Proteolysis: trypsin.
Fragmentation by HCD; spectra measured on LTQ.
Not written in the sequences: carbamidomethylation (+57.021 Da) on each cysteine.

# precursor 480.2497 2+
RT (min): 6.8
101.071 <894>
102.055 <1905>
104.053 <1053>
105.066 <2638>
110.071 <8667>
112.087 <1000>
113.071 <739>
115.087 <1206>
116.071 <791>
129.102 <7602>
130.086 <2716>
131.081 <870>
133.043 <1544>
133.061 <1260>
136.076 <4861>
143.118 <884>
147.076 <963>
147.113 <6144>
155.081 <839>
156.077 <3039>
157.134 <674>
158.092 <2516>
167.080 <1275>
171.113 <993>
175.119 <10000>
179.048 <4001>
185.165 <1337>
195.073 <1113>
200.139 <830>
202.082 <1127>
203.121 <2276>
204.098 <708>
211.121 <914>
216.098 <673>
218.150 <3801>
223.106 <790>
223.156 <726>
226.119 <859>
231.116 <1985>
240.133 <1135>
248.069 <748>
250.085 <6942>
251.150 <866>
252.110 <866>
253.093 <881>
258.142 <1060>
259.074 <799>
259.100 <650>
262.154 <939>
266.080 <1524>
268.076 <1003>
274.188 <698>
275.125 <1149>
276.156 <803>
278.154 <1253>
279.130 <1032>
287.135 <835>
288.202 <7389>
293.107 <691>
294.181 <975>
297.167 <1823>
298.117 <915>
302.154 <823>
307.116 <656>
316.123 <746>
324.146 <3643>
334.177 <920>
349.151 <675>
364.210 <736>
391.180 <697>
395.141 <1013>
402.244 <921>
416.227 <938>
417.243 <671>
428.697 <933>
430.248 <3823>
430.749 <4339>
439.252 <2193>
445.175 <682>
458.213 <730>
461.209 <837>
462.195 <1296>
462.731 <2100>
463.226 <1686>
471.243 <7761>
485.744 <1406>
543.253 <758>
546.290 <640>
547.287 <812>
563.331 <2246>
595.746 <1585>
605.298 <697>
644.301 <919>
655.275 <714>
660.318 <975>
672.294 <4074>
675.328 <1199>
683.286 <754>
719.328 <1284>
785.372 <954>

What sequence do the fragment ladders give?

A neutral mass of 958.485 Da follows from the precursor at m/z 480.2497 with charge 2+.

Series: y; read from: C-terminus; start: water plus a proton (19.018):
y1 175.119: +156.101 = R
y2 288.202: +113.083 = L/I
y3 417.243: +129.041 = E
y4 546.290: +129.047 = E
y5 675.328: +129.038 = E
From the last y ion up to MH+: 284.16 = a gap, perhaps Q + R

From the N-terminus, the b series, with one proton (1.007) as its origin:
b 543.253: +542.246 = unidentified residues
b 672.294: +129.041 = E
b 785.372: +113.078 = L/I
Beyond the last b ion, up to the whole peptide (MH+, less water): 156.11 = R

These singly charged ions give only part of the sequence: [gap 284.16]EEELR. L = Leu or Ile.

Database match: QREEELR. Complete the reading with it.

Gap 284.16 -> QR (284.160)
Its calculated mass is 958.483 Da, and the precursor gives 958.485.

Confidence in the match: secure
Annotated peaks: {"y(1)+": 175.12, "y(2)+": 288.20, "y(3)+": 417.24, "y(4)+": 546.29, "y(5)+": 675.33, "b(4)+": 543.25, "b(5)+": 672.29, "b(6)+": 785.37, "y(1)-NH3+": 158.09, "b(5)-NH3+": 655.28, "a(1)+": 101.07, "a(5)+": 644.30, "parent-H2O++": 471.24, "Imm-E": 102.06, "Imm-R-NH3": 112.09}